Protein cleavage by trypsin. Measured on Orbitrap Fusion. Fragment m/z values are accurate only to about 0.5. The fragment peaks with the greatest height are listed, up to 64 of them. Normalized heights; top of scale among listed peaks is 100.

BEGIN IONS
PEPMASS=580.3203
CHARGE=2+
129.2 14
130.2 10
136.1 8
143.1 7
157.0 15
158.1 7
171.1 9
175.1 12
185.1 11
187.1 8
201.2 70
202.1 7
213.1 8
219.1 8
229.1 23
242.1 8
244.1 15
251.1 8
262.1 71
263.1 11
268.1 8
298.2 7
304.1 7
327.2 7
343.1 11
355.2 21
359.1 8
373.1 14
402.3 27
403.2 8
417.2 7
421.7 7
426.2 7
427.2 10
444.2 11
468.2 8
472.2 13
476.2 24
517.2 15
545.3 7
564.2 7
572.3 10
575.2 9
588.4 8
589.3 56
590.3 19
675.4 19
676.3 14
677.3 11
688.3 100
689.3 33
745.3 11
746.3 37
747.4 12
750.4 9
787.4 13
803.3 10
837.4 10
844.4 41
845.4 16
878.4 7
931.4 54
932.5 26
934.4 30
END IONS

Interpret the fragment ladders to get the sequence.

The neutral mass calculated from the precursor m/z 580.3203 and charge 2+ is 1158.626 Da.

y series, C-terminal end first, starting from the mass of water plus a proton (19.018):
y1 175.1: +156.1 = R
y2 262.1: +87.0 = S
y4 476.2: +214.1 = a gap (could be D + V, or L/I + T, in either order)
y5 589.3: +113.1 = L/I
y6 688.3: +99.0 = V
y7 787.4: +99.1 = V
y8 844.4: +57.0 = G
y9 931.4: +87.0 = S
How far from the last y ion to MH+? 228.2 = a gap (could be D + L/I, or E + V, or M + P, or N + N, in either order)

In the b series, reading runs from the N-terminus and begins at a proton (1.007):
b2 229.1: +228.1 = a gap (could be D + L/I, or E + V, or M + P, or N + N, in either order)
b4 373.1: +144.0 = a gap (could be G + S, in either order)
b5 472.2: +99.1 = V

That gives (228.1 Da)SGVVL(214.1 Da)SR; these steps do not settle the rest. Leu and Ile weigh the same, so both are written L.

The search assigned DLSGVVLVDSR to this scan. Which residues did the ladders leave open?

Gap 228.1 -> DL (228.111)
Gap 214.1 -> VD (214.095)
The whole peptide comes to 1158.624 Da, against 1158.626 measured.

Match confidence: 99%
Fragment matches: 157.0 [y1-H2O]; 175.1 [y1]; 201.2 [a2]; 229.1 [b2]; 244.1 [y2-H2O]; 262.1 [y2]; 298.2 [b3-H2O]; 355.2 [b4-H2O]; 359.1 [y3-H2O]; 373.1 [b4]; 444.2 [a5]; 472.2 [b5]; 476.2 [y4]; 589.3 [y5]; 590.3 [y5 iso1]; 688.3 [y6]; 689.3 [y6 iso1]; 787.4 [y7]; 844.4 [y8]; 845.4 [y8 iso1]; 931.4 [y9]; 932.5 [y9 iso1]